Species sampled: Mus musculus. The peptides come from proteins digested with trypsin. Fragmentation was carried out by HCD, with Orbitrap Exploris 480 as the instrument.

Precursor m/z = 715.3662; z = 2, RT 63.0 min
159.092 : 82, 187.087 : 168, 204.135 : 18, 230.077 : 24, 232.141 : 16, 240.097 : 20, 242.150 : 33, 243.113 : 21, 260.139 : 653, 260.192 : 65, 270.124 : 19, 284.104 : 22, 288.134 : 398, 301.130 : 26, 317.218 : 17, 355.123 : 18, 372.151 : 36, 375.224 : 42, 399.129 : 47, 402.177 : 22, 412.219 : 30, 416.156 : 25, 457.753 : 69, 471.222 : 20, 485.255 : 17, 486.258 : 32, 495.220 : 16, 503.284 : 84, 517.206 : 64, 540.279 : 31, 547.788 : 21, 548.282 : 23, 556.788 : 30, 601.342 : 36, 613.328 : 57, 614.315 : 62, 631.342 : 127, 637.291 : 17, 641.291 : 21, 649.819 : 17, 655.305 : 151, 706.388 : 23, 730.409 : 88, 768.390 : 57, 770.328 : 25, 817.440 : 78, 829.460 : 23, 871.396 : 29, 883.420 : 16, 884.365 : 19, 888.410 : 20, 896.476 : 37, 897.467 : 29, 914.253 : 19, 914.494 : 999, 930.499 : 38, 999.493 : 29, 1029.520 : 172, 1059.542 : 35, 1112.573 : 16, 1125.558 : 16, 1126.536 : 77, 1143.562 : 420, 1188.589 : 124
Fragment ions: {"y(2)+ +GR": 232.14, "y(5)+ +QQL": 601.34, "y(7)+ +LD": 829.46, "y(8)+ +T": 930.50, "y(9)+ +E": 1059.54, "y(10)+ +E": 1188.59, "b(2)+ +LQ": 242.15, "y(11)-H2O++": 649.82}
Candidates, best first:
1) LQEETLDQQLGR (prob. 90%)
Modified residues: none
Monoisotopic mass: 1428.7209 Da
Intensity explained: 6%
Cleavages seen: 6 of 11
Taxon: Mus musculus